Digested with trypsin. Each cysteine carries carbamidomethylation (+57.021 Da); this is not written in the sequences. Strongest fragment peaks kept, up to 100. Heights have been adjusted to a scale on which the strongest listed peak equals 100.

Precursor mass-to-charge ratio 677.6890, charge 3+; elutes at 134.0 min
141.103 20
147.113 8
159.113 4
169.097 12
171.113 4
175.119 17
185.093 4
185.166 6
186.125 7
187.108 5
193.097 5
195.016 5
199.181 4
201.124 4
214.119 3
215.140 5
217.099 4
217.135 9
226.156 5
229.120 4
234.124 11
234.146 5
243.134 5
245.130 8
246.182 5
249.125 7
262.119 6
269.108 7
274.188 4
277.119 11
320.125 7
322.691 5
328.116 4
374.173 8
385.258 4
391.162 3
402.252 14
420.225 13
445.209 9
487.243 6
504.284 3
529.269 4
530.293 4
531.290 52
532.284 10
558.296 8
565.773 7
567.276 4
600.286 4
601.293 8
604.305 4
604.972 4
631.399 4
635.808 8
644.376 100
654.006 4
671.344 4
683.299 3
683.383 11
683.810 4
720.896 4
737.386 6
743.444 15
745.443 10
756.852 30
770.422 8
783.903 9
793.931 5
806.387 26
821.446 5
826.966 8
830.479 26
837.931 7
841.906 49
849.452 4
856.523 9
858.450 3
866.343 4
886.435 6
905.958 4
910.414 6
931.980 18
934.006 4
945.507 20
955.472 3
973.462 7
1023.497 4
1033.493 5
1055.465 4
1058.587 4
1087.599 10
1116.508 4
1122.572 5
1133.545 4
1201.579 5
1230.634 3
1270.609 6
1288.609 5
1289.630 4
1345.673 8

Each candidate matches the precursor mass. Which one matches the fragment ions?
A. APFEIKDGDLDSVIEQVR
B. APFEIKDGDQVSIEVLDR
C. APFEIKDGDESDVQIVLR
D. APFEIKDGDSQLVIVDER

The answer is A.

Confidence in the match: 90%
Fragment matches: {"y5": 644.376, "y4": 531.290, "y7": 830.479, "b15-H2O 2+": 806.387, "y8": 945.507, "a2": 141.103, "y16 2+": 931.980, "y1": 175.119, "y6": 743.444, "y3": 402.252, "b2": 169.097, "int FE": 277.119, "b4": 445.209, "int PF-CO": 217.135, "y12": 1345.673, "b5": 558.296, "int PFE": 374.173, "b11 2+": 601.293, "b12-H2O 2+": 635.808, "int PF": 245.130, "b9": 973.462, "int FE-CO": 249.125, "y13 2+": 737.386, "b12-H2O": 1270.609, "b9 2+": 487.243, "b12": 1288.609, "y14 2+": 793.931, "b11": 1201.579, "y5 2+": 322.691, "int SV": 187.108, "int EI": 243.134, "int EI-CO": 215.140, "int DL": 229.120, "y17 3+": 654.006, "y2": 274.188, "int DL-CO": 201.124, "int SV-CO": 159.113, "y9": 1058.587, "y15-H2O 2+": 849.452, "y11": 1230.634, "b8": 858.450}